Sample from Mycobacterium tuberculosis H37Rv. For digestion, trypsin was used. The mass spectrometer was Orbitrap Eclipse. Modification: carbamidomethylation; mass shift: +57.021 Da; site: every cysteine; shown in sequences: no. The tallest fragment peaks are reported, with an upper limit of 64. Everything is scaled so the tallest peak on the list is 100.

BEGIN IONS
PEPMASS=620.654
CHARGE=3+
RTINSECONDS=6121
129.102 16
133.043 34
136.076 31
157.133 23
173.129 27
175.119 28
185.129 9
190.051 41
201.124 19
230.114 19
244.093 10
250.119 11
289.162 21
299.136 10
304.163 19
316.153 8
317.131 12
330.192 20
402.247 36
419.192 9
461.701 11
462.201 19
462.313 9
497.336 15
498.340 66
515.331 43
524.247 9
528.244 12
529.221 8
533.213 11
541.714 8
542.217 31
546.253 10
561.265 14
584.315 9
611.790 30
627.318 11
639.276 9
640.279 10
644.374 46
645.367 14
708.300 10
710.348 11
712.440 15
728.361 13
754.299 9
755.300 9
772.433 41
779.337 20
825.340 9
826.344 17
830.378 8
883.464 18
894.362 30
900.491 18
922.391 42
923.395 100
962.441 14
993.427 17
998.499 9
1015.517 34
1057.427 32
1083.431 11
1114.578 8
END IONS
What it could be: {"TQSQTVTVDQQEILNR": "99%"}
Modifications: none | Share of listed intensity explained: 30% | From protein: ESX-1 secretion-associated protein EspB (espB, P9WJD9) | Precursor neutral mass: 1858.940 Da
Peak identities: 175.119 (y1); 230.114 (b2); 289.162 (y2); 299.136 (b3-H2O); 316.153 (internal-TVD); 402.247 (y3); 515.331 (y4); 528.244 (b5-H2O); 529.221 (b5-NH3); 546.253 (b5); 644.374 (y5); 728.361 (b7-H2O); 772.433 (y6); 883.464 (y7-NH3); 900.491 (y7); 998.499 (y8-NH3); 1015.517 (y8); 1114.578 (y9)
Another precursor seems to contribute: GVCPADDFSDR, 2+, precursor 619.76. Ions: 524.247 (y4); 639.276 (y5); 754.299 (y6); 825.340 (y7); 922.391 (y8)